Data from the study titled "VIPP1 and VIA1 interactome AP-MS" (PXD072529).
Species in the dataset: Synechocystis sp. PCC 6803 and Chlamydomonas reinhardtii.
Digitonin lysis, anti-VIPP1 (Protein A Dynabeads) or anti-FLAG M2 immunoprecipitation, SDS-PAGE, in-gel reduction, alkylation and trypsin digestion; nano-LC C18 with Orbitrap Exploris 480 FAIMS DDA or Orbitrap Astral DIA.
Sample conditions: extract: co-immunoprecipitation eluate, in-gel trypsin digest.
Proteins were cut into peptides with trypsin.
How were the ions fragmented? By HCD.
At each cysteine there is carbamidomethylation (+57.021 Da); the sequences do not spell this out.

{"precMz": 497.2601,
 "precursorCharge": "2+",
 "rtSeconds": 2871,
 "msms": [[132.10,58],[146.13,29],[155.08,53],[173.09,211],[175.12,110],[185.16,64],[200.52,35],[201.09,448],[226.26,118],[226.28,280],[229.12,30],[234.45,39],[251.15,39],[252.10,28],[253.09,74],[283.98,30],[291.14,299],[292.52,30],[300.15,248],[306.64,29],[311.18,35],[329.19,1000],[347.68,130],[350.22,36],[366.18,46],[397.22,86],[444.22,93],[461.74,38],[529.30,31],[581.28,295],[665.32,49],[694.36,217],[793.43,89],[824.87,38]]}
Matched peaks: 175.12: y1 +R | 329.19: y3 +PG | 444.22: y4 +D | 581.28: y5 +H | 291.14: y5 2+ | 694.36: y6 +I | 347.68: y6 2+ | 793.43: y7 +V | 397.22: y7 2+ | 461.74: y8 2+ +E | 201.09: b2 +AE | 300.15: b3 +V | 665.32: b6 +IHD | 311.18: y3-H2O | 173.09: a2 | 155.08: int PG | 229.12: int EV | 251.15: int IH | 253.09: int HD | 350.22: int VIH | 366.18: int IHD
Possible identities: {"AEVIHDPGR": "99%"}
PTMs: none | Theoretical neutral mass: 992.5039 Da | Error: +1.7 ppm | Intensity explained: 82% | Cleavages seen: 7 of 8 | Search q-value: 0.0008 | Neutral mass: 992.506 Da